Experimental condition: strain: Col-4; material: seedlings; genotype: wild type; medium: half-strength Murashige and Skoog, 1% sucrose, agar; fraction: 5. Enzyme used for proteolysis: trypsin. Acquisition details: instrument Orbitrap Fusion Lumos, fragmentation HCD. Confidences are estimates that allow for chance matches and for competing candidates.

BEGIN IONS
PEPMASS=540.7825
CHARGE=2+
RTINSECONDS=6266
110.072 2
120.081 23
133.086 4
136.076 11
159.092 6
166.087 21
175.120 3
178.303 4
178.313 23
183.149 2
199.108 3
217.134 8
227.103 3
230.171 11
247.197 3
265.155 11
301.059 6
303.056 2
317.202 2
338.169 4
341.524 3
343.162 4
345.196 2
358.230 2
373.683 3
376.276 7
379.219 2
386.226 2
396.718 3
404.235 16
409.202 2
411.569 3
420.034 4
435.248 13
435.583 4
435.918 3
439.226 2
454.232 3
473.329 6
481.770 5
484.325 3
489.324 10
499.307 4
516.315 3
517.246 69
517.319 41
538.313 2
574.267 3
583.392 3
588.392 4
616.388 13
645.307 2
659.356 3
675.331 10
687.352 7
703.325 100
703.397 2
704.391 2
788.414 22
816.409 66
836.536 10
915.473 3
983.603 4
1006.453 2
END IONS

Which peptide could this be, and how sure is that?
1. (tmt)-DGDWLVF	90%

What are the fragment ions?
imm. F	120.081
imm. W	159.092
y1	166.087
tag ion	230.171
y2	265.155
a1	317.202
b1	345.196
b3	517.246
a4	675.331
b4	703.325
a5	788.414
b5	816.409
b6	915.473